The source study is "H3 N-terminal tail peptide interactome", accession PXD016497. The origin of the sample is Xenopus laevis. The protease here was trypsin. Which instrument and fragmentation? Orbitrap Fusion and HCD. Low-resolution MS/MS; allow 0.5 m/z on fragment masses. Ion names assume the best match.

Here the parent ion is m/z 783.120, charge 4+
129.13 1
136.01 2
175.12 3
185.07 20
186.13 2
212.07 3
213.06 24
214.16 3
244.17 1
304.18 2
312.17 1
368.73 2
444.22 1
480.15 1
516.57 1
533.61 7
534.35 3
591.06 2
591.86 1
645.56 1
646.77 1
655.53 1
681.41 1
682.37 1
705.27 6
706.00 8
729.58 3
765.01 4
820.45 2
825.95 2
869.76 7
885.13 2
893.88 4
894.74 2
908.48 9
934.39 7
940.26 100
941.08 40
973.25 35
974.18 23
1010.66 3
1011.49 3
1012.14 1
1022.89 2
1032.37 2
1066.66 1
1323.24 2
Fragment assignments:
136.01,Y immonium
175.12,y1
185.07,a2
213.06,b2
304.18,y4^2
729.58,y11^2
765.01,y12^2
869.76,y21^3
893.88,y14^2
940.26,y23^3
973.25,y24^3
Call: VIVPNMEFRAADEEAFEDNSEEYIRR
Est. probability: 0.99
Bond coverage: 8 of 25; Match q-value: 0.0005